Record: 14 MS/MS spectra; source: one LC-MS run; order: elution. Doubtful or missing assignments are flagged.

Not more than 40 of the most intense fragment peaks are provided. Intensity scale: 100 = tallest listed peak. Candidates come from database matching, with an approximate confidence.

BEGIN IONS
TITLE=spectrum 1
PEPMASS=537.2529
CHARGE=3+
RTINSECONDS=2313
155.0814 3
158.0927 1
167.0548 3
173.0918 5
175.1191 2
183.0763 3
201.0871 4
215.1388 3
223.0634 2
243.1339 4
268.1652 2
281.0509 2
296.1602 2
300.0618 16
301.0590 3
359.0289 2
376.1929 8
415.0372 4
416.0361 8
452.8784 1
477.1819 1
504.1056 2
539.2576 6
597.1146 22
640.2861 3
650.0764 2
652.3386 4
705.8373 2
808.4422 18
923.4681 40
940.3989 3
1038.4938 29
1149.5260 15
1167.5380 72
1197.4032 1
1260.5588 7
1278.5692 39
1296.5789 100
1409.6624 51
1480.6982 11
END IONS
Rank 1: EALEEDDRLYGSGR (confidence 0.99)
Monoisotopic mass: 1608.7380 Da | Order not shown by the fragments: G11-G13
Explained peaks:
1296.5789,y11
1167.5380,y10
1409.6624,y12
923.4681,y8
1278.5692,y11-H2O
1038.4938,y9
808.4422,y7
1149.5260,y10-H2O
1480.6982,y13
376.1929,y4
539.2576,y5
173.0918,a2
201.0871,b2
243.1339,LE internal
652.3386,y6
640.2861,y11-NH3++
215.1388,LE-CO internal
940.3989,b8-H2O
183.0763,b2-H2O
175.1191,y1
296.1602,b3-H2O
158.0927,y1-NH3

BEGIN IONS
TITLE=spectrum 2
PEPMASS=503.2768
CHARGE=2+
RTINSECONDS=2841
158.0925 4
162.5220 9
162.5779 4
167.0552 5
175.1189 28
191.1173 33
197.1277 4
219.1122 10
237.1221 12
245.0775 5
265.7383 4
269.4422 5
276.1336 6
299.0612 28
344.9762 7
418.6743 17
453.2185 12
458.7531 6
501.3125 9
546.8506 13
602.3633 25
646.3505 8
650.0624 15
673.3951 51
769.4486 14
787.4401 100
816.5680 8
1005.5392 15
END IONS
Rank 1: AFNATNIVR (confidence 0.99)
Monoisotopic mass: 1004.5403 Da | From protein: Calcium/calmodulin-dependent protein kinase type 1B-like (LOC113107000, A0A6P6PXT2) | Residues: 299-307 | Order not shown by the fragments: A1-F2, N6-V8
Explained peaks:
787.4401,y7
673.3951,y6
191.1173,a2
175.1189,y1
602.3633,y5
1005.5392,p
219.1122,b2
501.3125,y4
458.7531,y8-H2O++
158.0925,y1-NH3

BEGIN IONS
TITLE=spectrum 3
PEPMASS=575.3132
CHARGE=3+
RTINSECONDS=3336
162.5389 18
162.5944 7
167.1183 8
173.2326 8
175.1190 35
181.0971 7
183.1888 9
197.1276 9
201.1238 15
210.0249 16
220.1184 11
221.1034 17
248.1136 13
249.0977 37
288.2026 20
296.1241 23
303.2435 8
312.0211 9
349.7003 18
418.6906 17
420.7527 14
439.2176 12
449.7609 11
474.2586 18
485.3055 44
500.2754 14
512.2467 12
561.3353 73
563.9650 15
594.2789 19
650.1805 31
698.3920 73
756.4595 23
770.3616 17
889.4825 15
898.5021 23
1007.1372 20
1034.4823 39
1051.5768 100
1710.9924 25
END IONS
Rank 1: QHQAFLTSLHSSVLR (confidence 0.90)
Monoisotopic mass: 1722.9166 Da | Order not shown by the fragments: Q1-L6, S8-L9, S11-V13
Explained peaks:
561.3353,y5
698.3920,y6
249.0977,b2-NH3
175.1190,y1
898.5021,y8
288.2026,y2
594.2789,b5-H2O
349.7003,y6++
500.2754,y9++
248.1136,b2-H2O
449.7609,y8++

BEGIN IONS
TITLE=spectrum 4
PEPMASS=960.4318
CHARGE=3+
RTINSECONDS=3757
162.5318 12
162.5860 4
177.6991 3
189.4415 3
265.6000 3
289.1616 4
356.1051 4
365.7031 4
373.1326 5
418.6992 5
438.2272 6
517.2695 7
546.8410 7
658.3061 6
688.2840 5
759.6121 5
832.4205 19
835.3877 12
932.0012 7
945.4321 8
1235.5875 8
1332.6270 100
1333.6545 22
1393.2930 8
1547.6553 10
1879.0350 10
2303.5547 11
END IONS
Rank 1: DNKPDEFVTEDQEPSSTQSEVVENR (confidence 0.90)
Monoisotopic mass: 2878.2741 Da | Order not shown by the fragments: D1-V8, T9-E13, S15-Q18, S19-V21, V22-E23, N24-R25
Explained peaks:
1332.6270,y12
832.4205,y7
1547.6553,b13
1235.5875,y11
945.4321,b8
517.2695,y4
658.3061,y12-NH3++
373.1326,EDQ internal
289.1616,y2

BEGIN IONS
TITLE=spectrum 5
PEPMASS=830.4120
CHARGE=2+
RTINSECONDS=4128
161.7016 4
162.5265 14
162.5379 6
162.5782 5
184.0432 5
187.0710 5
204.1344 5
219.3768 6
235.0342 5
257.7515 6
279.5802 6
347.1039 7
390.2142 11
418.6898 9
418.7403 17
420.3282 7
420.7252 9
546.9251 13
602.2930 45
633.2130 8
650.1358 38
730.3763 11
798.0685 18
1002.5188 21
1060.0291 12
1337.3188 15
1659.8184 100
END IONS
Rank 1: DAC(cam)QTIQIKPDWGK (confidence 0.90)
Monoisotopic mass: 1658.8086 Da | From protein: Stress-induced-phosphoprotein 1 (stip1, A0A6P6NRJ8) | Residues: 60-73 | Order not shown by the fragments: D1-A2, Q4-K9, P10-D11, G13-K14
Explained peaks:
1659.8184,p
602.2930,y5
390.2142,y3
347.1039,b3
204.1344,y2
187.0710,b2

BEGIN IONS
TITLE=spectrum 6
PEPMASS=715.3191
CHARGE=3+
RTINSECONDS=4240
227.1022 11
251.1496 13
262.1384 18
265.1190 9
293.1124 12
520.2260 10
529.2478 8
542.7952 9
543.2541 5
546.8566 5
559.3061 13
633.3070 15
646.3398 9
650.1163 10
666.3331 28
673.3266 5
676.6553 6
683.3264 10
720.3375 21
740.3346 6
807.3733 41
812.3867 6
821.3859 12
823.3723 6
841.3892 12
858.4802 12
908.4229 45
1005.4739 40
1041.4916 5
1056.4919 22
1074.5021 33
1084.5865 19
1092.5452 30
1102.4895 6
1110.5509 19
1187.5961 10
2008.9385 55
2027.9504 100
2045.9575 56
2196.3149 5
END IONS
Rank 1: EYLHSAGTIS(ph)PTSSLEEDK (confidence 0.60) or EYLHSAGT(ph)ISPTSSLEEDK (confidence 0.35) or EYLHS(ph)AGTISPTSSLEEDK (confidence 0.05)
Too few site-determining ions to place the modification firmly.
Explained peaks for the leading candidate:
908.4229,y8
807.3733,y7
1005.4739,y9
1074.5021,y10-H3PO4
720.3375,y6
262.1384,y2
633.3070,y5
293.1124,b2
841.3892,b8-H2O
520.2260,y4
265.1190,a2
740.3346,b7-H2O
673.3266,y13-H3PO4++
1041.4916,b10-H3PO4
543.2541,b4

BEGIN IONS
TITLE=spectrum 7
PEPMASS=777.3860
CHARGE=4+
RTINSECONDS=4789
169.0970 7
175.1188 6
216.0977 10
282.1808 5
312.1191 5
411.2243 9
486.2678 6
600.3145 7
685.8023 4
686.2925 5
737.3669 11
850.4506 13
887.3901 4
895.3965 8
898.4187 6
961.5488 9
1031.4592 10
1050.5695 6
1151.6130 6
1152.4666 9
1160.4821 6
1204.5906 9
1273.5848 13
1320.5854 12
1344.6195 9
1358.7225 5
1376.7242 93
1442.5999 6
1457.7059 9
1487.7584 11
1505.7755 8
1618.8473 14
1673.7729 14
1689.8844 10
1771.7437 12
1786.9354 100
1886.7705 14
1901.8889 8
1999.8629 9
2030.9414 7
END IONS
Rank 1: TNLASS(ph)PKDTGPAPALEPQTTVIHNPVDR (confidence 0.60) or TNLAS(ph)SPKDTGPAPALEPQTTVIHNPVDR (confidence 0.20) or TNLASSPKDT(ph)GPAPALEPQTTVIHNPVDR (confidence 0.10)
Too few site-determining ions to place the modification firmly.
Explained peaks for the leading candidate:
1786.9354,y16
1376.7242,y12
1618.8473,y14
850.4506,y7
1320.5854,b13
1487.7584,y13-H2O
737.3669,y6
1689.8844,y15
216.0977,b2
411.2243,PALE internal
1457.7059,b28-H2O++
1505.7755,y13
169.0970,PA internal
600.3145,y5
486.2678,y4
1050.5695,y9
1151.6130,y10
175.1188,y1
1358.7225,y12-H2O
282.1808,PAL internal

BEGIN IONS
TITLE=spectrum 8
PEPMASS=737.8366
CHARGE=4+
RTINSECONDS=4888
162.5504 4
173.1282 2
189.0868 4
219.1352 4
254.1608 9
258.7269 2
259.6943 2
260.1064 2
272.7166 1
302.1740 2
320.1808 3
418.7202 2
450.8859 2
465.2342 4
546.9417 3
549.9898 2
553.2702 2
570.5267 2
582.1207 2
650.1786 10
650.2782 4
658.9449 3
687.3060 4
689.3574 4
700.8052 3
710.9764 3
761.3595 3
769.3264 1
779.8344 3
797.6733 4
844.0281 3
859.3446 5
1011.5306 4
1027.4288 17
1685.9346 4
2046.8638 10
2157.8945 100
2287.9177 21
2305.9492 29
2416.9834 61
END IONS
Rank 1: RPS(ph)TEAHPAPEPPHSEGDGQMQLVTSL (confidence 0.60) or RPST(ph)EAHPAPEPPHSEGDGQMQLVTSL (confidence 0.30)
Too few site-determining ions to place the modification firmly.
From protein: Adhesion G protein-coupled receptor L1 isoform X1 (adgrl1a, A0A6P6KFL4) | Residues: 1498-1524
Explained peaks for the leading candidate:
2157.8945,b20
2416.9834,b22
1027.4288,b9
254.1608,b2
859.3446,b7
189.0868,TS internal
465.2342,b9-H3PO4++
219.1352,y2
844.0281,b23+++
761.3595,b7-H3PO4
320.1808,y3
553.2702,b5-H3PO4
302.1740,y3-H2O
260.1064,QM internal

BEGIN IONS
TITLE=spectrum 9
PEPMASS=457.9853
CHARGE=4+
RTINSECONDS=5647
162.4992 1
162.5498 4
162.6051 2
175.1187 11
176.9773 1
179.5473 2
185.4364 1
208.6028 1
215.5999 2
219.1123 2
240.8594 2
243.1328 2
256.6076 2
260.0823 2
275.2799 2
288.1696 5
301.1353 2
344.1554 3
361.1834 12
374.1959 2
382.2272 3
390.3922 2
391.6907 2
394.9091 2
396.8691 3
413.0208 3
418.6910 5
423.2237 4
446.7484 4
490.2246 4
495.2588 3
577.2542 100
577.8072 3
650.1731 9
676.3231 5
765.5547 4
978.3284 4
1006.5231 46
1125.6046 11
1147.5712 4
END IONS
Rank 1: DKLHGVLENFVSEADR (confidence 0.99)
Monoisotopic mass: 1827.9115 Da | Order not shown by the fragments: D1-L7, A14-D15
Explained peaks:
577.2542,y5
1006.5231,b9
361.1834,y3
175.1187,y1
676.3231,y6
490.2246,y4
446.7484,b8++
344.1554,y3-NH3
495.2588,b9-NH3++
382.2272,b7++
243.1328,LE internal

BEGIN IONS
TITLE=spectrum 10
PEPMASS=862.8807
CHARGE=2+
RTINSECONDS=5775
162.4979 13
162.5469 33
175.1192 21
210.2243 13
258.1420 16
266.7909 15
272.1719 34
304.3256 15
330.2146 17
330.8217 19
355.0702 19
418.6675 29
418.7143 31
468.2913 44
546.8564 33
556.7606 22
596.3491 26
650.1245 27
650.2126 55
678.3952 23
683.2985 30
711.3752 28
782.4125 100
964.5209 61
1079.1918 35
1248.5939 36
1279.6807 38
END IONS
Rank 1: TDMESVS(ph)LADGAPVPR (confidence 0.98)
Monoisotopic mass: 1723.7488 Da | From protein: Synaptic vesicle 2-related protein (LOC113072313, A0A6P6MWT9) | Residues: 43-58 | Order not shown by the fragments: T1-E4, S5-L8, G11-A12, P13-V14
Explained peaks:
782.4125,y8
964.5209,y10-H3PO4
468.2913,y4
1248.5939,y12
272.1719,y2
711.3752,y7
596.3491,y6
175.1192,y1

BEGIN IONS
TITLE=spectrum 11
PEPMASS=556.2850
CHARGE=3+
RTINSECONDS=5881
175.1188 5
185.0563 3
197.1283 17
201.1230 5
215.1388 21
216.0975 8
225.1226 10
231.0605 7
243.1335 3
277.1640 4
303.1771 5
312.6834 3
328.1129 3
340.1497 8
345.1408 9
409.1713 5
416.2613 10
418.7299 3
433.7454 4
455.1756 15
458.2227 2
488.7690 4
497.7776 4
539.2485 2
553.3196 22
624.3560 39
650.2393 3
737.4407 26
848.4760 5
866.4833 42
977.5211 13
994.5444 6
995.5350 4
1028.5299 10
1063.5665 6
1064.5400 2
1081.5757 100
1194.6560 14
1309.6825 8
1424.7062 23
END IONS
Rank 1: ELDDISQEIAHLQR (confidence 0.99)
Monoisotopic mass: 1665.8322 Da | Order not shown by the fragments: E1-L2
Explained peaks:
1081.5757,y9
866.4833,y7
624.3560,y5
737.4407,y6
1424.7062,y12
553.3196,y4
215.1388,a2
455.1756,b4-H2O
1194.6560,y10
977.5211,y8-NH3
416.2613,y3
225.1226,b2-H2O
345.1408,SQE internal
1309.6825,y11
216.0975,SQ internal
340.1497,b3-H2O
231.0605,DD internal
1063.5665,y9-H2O
994.5444,y8
303.1771,y2
201.1230,IS internal
175.1188,y1
848.4760,y7-H2O
488.7690,y8-H2O++
497.7776,y8++
433.7454,y7++
277.1640,y4++
243.1335,b2
312.6834,y5++
1064.5400,y9-NH3
458.2227,ISQE internal

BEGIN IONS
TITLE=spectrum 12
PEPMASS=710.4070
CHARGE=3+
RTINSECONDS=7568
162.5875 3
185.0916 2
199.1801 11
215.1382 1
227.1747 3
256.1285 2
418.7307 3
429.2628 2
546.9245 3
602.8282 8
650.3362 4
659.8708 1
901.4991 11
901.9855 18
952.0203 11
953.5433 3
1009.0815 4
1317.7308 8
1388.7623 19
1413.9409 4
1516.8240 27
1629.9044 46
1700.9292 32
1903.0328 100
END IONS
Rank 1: LLTTAIQALSAARPEFIASR (confidence 0.90)
Monoisotopic mass: 2128.2004 Da | From protein: Inositol polyphosphate-4-phosphatase type I A (inpp4aa, A0A6P6Q3A9) | Residues: 465-484 | Order not shown by the fragments: S10-R20
Explained peaks:
1903.0328,y18
1629.9044,y15
1700.9292,y16
1516.8240,y14
1388.7623,y13
199.1801,a2
952.0203,y18++
901.4991,y17++
602.8282,y11++
1317.7308,y12
227.1747,b2
215.1382,LT internal

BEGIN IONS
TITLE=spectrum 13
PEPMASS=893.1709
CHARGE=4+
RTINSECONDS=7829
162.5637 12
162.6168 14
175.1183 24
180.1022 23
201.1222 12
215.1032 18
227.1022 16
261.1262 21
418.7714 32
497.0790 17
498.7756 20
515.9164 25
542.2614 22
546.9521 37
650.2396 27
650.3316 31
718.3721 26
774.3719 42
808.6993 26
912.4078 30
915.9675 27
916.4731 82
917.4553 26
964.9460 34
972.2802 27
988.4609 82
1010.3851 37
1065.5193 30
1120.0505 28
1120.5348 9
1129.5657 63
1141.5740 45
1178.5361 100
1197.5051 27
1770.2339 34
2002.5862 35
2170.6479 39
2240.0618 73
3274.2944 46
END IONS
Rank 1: IM(ox)VSPTEVDLNPETVFLDASSS(ph)PQPTPATHHR (confidence 0.50) or IM(ox)VSPTEVDLNPETVFLDAS(ph)SSPQPTPATHHR (confidence 0.20) or IM(ox)VSPTEVDLNPETVFLDASS(ph)SPQPTPATHHR (confidence 0.15) or IM(ox)VSPTEVDLNPET(ph)VFLDASSSPQPTPATHHR (confidence 0.05)
Too few site-determining ions to place the modification firmly.
Explained peaks for the leading candidate:
988.4609,b9
916.4731,y8
1141.5740,y10
774.3719,b7
718.3721,y6
175.1183,y1
261.1262,b2

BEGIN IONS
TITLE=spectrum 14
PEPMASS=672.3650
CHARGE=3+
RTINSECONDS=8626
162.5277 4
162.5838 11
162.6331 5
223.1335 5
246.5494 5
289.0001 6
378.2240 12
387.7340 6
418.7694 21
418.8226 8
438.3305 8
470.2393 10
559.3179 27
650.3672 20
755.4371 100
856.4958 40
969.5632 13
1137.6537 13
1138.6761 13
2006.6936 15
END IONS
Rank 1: (pyro)-QPILSDGPSPAITPVSISPR (confidence 0.90)
Monoisotopic mass: 2014.0735 Da | Order not shown by the fragments: Q1-S9, P10-A11, P14-V15, S16-R20
Explained peaks:
755.4371,y7
856.4958,y8
559.3179,y5
1137.6537,y11
969.5632,y9
378.2240,y7++

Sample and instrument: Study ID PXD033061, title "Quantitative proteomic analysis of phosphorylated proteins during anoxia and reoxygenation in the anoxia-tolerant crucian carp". The origin of the sample is Carassius carassius. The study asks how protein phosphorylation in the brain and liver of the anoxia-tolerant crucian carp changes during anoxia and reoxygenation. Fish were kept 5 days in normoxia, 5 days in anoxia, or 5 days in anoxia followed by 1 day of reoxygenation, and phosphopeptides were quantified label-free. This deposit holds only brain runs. Experimental condition: material: brain; extract: phosphopeptides (TiO2 enrichment). The proteins had been digested by trypsin. Mass spectrometer used: Q Exactive.